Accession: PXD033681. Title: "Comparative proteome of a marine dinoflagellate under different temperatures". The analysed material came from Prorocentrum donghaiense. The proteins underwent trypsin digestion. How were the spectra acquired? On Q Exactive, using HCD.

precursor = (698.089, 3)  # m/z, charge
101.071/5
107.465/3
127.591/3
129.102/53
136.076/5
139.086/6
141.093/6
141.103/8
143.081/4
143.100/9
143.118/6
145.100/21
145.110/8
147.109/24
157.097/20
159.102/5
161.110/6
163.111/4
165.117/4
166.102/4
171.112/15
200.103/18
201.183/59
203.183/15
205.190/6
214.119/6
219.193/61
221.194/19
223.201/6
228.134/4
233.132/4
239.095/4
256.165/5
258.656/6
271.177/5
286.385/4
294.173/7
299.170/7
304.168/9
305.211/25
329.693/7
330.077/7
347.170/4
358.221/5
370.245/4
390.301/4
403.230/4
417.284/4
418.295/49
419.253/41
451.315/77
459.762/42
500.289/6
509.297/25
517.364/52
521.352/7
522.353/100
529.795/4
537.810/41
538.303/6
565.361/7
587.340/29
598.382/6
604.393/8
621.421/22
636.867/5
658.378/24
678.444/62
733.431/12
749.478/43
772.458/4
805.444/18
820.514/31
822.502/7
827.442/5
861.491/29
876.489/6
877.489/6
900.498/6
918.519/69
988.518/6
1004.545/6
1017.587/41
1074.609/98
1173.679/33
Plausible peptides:
1. (itraq8)-LVSEQGVGVVAAGVAK(itraq8) (99%)
Molecular formula: C79[13C]14H162N24[15N]2O27
Backbone bonds with an ion: 15 of 15
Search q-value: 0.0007
Residues whose order the peaks leave open: none
Matched peaks: y1 = 451.315, y2 = 522.353, y3 = 621.421, y4 = 678.444, y5 = 749.478, y6 = 820.514, b1 = 418.295, b2 = 517.364, b3 = 604.393, b4 = 733.431, b5 = 861.491, b6 = 918.519, b7 = 1017.587, b8 = 1074.609, b9 = 1173.679, b6-H2O = 900.498, a1 = 390.301, int. GV-CO = 129.102, int. AA = 143.081, int. VA-CO = 143.118, int. GV = 157.097, int. VA = 171.112, int. AAG = 200.103, int. GVG = 214.119, int. AGV = 228.134, int. VGV = 256.165, int. VAAG = 299.170, immonium Q = 101.071, intact tag = 305.211
Further peaks fit a co-eluting peptide: (itraq8)-NPAAFAQVDTSSFK(itraq8) (3+), giving b3 = 587.340, y2 = 598.382, b4 = 658.378, b5 = 805.444, b6 = 876.489, y6 = 988.518, b7 = 1004.545